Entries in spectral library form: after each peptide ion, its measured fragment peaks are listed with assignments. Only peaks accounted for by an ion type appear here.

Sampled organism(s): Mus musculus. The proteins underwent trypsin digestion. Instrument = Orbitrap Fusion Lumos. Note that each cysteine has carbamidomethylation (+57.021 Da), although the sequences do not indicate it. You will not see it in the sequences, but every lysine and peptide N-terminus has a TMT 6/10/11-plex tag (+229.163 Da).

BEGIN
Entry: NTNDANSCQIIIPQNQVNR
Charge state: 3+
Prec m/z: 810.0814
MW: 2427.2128
mass | Relative | Annotation
133.043 | 14 | immonium C(cam)
158.093 | 6 | y1-NH3
175.119 | 26 | y1
226.119 | 18 | internal PQ
230.171 | 48 | tag ion
243.109 | 9 | internal QN
272.135 | 8 | y2-NH3
289.097 | 21 | internal CQ
340.162 | 9 | internal PQN
344.214 | 11 | b1
445.261 | 11 | b2
468.221 | 16 | internal PQNQ
559.305 | 19 | b3
567.290 | 5 | internal PQNQV
613.306 | 8 | y5-NH3
630.333 | 11 | y5
657.306 | 7 | b4-NH3
674.331 | 78 | b4
741.363 | 6 | y6-NH3
745.369 | 43 | b5
758.390 | 9 | y6
838.418 | 16 | y7-NH3
855.444 | 100 | y7
859.411 | 45 | b6
918.445 | 6 | a7
928.433 | 11 | b7-H2O
946.443 | 24 | b7
968.528 | 26 | y8
1081.610 | 31 | y9
1106.475 | 8 | b8
1206.539 | 6 | a9
1217.511 | 5 | b9-NH3
1234.531 | 14 | b9
1235.535 | 16 | b9 isotope
END
Match probability: 0.99

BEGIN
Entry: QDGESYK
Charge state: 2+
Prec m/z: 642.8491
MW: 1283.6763
mass | Relative | Annotation
136.076 | 2 | immonium Y
230.171 | 100 | tag ion
330.235 | 20 | a1
358.230 | 29 | b1
376.276 | 33 | y1
456.230 | 2 | b2-NH3
473.256 | 58 | b2
530.278 | 11 | b3
539.340 | 17 | y2
608.362 | 2 | y3-H2O
626.372 | 30 | y3
631.326 | 15 | a4
633.841 | 5 | precursor-H2O++
634.336 | 8 | precursor-NH3++
659.321 | 28 | b4
718.358 | 7 | a5
728.343 | 4 | b5-H2O
737.406 | 2 | y4-H2O
746.353 | 20 | b5
755.415 | 6 | y4
794.425 | 2 | y5-H2O
812.436 | 45 | y5
881.422 | 11 | a6
891.406 | 4 | b6-H2O
909.417 | 8 | b6
927.462 | 21 | y6
END
Match probability: 0.99